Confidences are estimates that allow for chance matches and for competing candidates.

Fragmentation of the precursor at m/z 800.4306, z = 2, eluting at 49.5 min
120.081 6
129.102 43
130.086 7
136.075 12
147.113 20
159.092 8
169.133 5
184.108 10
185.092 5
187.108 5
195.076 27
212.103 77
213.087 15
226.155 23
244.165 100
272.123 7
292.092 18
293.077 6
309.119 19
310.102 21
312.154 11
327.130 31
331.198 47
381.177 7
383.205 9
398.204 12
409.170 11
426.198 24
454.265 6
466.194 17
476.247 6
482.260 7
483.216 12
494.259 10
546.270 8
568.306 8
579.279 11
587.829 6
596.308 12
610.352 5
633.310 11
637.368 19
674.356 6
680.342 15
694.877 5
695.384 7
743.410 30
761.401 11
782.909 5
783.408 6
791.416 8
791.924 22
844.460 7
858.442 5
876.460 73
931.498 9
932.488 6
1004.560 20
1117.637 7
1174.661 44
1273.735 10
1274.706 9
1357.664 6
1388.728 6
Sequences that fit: {"NPDVGLKPVWYSPK": "confident"}
Molecular formula: C76H114N18O20
Mass error: +0.6 ppm
Intensity explained: 88%
Bond coverage: 12 of 13
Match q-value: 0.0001
From protein: Bifunctional glutamate/proline--tRNA ligase (Eprs1, Q8CGC7)
Location: 536-549
Precursor neutral mass: 1598.847 Da
Stretches of unproven order: P8-V9
What each peak is: 129.102 -> y1-H2O, 130.086 -> y1-NH3, 136.075 -> Imm-Y, 147.113 -> y1, 159.092 -> Imm-W, 184.108 -> a2, 185.092 -> SP internal, 195.076 -> b2-NH3, 212.103 -> b2, 213.087 -> PD internal, 226.155 -> y2-H2O, 244.165 -> y2, 272.123 -> DVG internal, 309.119 -> b3-H2O, 310.102 -> b3-NH3, 312.154 -> PDV internal, 327.130 -> b3, 331.198 -> y3, 383.205 -> PVW internal, 398.204 -> a4, 409.170 -> b4-NH3, 426.198 -> b4, 466.194 -> b5-NH3, 476.247 -> y4-H2O, 482.260 -> PDVGL internal, 483.216 -> b5, 494.259 -> y4, 546.270 -> PVWY internal, 568.306 -> a6, 579.279 -> b6-NH3, 587.829 -> y10^2, 596.308 -> b6, 610.352 -> PDVGLK internal, 637.368 -> y11^2, 680.342 -> y5, 694.877 -> y12^2, 695.384 -> y12^2 isotope, 743.410 -> y13^2, 761.401 -> y6-H2O, 791.416 -> precursor-H2O^2, 791.924 -> precursor-NH3^2, 858.442 -> y7-H2O, 876.460 -> y7, 1004.560 -> y8, 1117.637 -> y9, 1174.661 -> y10, 1273.735 -> y11

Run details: Sampled organism(s): Mus musculus. Streptavidin pull-down with biotinylated peptides, short SDS-PAGE run, in-gel reduction/alkylation and trypsin digestion; nanoLC C18 60 min gradient, Q Exactive Plus DDA top20; Proteome Discoverer label-free quantification. Recorded for this sample: strain: E14 mouse embryonic stem cells; material: cell lysate; genotype: stable expression of human PADI4; extract: cyclic peptide pull-down. Digestion was done with trypsin. Fragmentation was done with HCD.